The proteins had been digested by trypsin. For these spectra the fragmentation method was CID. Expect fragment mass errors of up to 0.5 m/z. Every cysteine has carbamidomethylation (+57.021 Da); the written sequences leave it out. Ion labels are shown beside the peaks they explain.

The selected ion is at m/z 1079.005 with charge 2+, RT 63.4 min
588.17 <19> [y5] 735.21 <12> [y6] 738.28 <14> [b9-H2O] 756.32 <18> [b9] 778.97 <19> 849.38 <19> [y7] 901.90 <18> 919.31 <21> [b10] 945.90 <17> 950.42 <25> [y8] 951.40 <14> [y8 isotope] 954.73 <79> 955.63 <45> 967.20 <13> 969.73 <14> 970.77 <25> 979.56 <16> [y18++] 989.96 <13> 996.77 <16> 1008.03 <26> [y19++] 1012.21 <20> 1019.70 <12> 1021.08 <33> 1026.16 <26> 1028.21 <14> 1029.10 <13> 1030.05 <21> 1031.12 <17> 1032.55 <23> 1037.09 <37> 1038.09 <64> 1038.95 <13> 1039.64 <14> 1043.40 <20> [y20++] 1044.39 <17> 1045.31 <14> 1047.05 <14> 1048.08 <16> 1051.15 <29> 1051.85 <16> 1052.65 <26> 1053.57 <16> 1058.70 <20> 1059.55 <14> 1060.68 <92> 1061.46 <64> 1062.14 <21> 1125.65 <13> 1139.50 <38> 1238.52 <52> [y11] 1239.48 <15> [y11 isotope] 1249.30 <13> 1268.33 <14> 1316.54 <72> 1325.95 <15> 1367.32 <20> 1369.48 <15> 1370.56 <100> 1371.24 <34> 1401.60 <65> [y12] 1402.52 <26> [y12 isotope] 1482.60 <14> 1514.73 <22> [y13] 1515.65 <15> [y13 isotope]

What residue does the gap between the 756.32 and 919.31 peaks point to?
Measured gap 162.99 versus residue mass 163.06: a match to tyrosine (Y).

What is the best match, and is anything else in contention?
1. AAGSGGELLYCGATNFDAINR (99%)

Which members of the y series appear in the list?
y5, y6, y7, y8, y11, y12, y13, y18, y19 and y20.

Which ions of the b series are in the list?
b9 and b10.